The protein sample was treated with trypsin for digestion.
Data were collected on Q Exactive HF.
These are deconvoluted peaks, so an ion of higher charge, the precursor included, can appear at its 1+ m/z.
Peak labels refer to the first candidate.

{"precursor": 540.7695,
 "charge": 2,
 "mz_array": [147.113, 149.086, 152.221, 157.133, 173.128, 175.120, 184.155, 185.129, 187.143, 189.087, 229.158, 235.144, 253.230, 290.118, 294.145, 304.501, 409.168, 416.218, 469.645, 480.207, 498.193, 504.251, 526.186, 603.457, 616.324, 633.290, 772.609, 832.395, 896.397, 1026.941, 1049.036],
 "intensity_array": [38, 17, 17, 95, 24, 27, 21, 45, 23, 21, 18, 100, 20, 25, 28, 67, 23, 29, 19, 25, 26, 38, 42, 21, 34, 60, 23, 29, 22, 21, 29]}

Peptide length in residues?
The peptide is 10 residues long.

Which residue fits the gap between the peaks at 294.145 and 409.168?
It works out to 115.023, which fits aspartate (D) (residue mass 115.027).

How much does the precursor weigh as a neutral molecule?
1079.524 Da, which is the difference m/z − 1.00728 multiplied by 2.

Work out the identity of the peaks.
147.11 -> y1, 294.15 -> y2, 409.17 -> y3, 480.21 -> y4, 896.40 -> y8, 185.13 -> b2, 616.32 -> y6-CH4SO, 832.40 -> y8-CH4SO, 157.13 -> a2

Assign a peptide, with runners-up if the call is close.
ALTDSLADM(+15.99)K
Probability correct: 90%

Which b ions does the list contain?
b2.